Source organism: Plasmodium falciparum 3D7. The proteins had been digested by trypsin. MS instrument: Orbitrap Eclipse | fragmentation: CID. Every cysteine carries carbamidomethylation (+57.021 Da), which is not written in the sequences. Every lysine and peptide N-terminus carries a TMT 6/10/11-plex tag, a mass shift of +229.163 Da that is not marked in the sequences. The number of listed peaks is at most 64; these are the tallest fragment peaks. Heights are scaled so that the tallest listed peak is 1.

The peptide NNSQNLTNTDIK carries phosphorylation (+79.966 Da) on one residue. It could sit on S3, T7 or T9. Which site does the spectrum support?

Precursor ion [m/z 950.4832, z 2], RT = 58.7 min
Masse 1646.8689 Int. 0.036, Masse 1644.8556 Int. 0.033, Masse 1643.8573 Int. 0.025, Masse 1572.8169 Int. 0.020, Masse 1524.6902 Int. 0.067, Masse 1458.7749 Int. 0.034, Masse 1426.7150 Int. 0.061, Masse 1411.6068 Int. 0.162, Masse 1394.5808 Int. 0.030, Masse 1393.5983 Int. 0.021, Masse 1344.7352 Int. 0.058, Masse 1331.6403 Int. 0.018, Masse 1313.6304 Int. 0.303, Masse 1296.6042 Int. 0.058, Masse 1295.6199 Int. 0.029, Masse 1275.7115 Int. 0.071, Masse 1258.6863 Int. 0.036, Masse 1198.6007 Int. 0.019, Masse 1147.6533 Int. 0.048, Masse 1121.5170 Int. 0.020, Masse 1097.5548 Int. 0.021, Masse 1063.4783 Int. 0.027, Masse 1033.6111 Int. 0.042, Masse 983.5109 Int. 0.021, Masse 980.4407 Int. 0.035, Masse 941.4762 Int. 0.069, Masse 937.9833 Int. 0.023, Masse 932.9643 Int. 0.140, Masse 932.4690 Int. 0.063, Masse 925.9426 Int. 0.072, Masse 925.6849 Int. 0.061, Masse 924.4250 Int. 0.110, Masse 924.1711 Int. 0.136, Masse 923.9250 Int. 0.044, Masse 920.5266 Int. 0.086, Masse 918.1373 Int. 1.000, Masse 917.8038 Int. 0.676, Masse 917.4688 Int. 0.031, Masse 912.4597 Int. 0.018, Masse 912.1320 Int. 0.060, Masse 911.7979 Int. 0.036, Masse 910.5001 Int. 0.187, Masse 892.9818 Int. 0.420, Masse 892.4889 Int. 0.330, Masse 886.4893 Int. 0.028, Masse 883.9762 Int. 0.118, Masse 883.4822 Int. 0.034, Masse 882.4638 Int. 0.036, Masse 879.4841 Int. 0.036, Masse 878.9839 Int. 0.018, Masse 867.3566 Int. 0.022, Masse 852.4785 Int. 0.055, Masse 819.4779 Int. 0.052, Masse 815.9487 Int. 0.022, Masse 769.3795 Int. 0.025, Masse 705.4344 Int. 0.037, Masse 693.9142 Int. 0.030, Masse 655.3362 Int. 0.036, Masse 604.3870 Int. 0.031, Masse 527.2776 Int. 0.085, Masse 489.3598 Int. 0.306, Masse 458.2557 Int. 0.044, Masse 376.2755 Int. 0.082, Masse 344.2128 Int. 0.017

The site is S3, that is, NNS(ph)QNLTNTDIK. When tested against y(6) at 920.5266, y(8) at 1147.6533 and y(9) at 1275.7115, the placement at S3 holds and the placement at T7 does not. The ion evidence from y(5) at 819.4779, y(6) at 920.5266 and y(9) at 1275.7115 matches a modified S3 and not a modification on T9.

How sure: high
What each peak is: 344.2128: b(1) | 376.2755: y(1) | 458.2557: b(2) | 489.3598: y(2) | 527.2776: b(3)-H3PO4 | 604.3870: y(3) | 655.3362: b(4)-H3PO4 | 705.4344: y(4) | 769.3795: b(5)-H3PO4 | 819.4779: y(5) | 867.3566: b(5) | 882.4638: b(6)-H3PO4 | 920.5266: y(6) | 941.4762: precursor-H2O^2 | 980.4407: b(6) | 983.5109: b(7)-H3PO4 | 1033.6111: y(7) | 1063.4783: b(7)-H2O | 1097.5548: b(8)-H3PO4 | 1147.6533: y(8) | 1198.6007: b(9)-H3PO4 | 1258.6863: y(9)-NH3 | 1275.7115: y(9) | 1313.6304: b(10)-H3PO4 | 1344.7352: y(10)-H3PO4 | 1393.5983: b(10)-H2O | 1394.5808: b(10)-NH3 | 1411.6068: b(10) | 1426.7150: b(11)-H3PO4 | 1458.7749: y(11)-H3PO4 | 1524.6902: b(11)